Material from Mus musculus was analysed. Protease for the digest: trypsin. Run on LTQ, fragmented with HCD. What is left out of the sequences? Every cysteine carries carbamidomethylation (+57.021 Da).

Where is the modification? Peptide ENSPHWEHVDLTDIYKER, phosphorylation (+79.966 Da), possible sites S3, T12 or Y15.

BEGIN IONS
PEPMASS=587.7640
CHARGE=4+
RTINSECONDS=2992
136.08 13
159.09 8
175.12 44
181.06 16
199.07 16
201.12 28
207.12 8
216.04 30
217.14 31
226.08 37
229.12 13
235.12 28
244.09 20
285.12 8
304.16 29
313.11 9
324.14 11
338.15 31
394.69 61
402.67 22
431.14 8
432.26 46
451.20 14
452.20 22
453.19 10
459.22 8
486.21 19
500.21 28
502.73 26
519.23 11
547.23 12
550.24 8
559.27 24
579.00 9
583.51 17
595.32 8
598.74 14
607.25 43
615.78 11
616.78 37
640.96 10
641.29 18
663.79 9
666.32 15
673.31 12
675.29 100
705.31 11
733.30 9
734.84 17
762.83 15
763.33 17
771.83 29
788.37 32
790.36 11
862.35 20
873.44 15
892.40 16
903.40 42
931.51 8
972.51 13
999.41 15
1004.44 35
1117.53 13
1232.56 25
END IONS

site: Y15 | peptide: ENSPHWEHVDLTDIY[Phospho]KER. Fits Y15, not T12: y5^2+ at 394.69, y4 at 675.29 and y6 at 903.40. Localization to Y15 is in line with y5^2+ at 394.69, y4 at 675.29 and y6 at 903.40; localization to S3 is not.

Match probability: 99%
Peaks accounted for: 136.08 (Imm-Y) | 159.09 (Imm-W) | 175.12 (y1) | 201.12 (internal-DL-CO) | 207.12 (internal-PH-CO) | 216.04 (Imm-Y(ph)) | 226.08 (b2-H2O) | 229.12 (internal-DL) | 235.12 (internal-PH) | 244.09 (b2) | 304.16 (y2) | 313.11 (b3-H2O) | 324.14 (internal-HW) | 338.15 (y4^2+) | 394.69 (y5^2+) | 432.26 (y3) | 452.20 (y6^2+) | 453.19 (internal-HWE) | 500.21 (b8-H2O^2+) | 502.73 (y7^2+) | 547.23 (b5-H2O) | 550.24 (internal-PHWE) | 559.27 (y8^2+) | 583.51 (precursor-NH3^4+) | 607.25 (b10-H2O^2+) | 616.78 (y9^2+) | 640.96 (y14^3+) | 641.29 (y14^3+ M+1) | 663.79 (b11-H2O^2+) | 666.32 (y10^2+) | 673.31 (y15^3+) | 675.29 (y4) | 733.30 (b6-H2O) | 734.84 (y11^2+) | 771.83 (b13-H2O^2+) | 788.37 (y5) | 790.36 (y12-H2O^2+) | 862.35 (b7-H2O) | 892.40 (y13^2+) | 903.40 (y6) | 999.41 (b8-H2O) | 1004.44 (y7) | 1117.53 (y8) | 1232.56 (y9)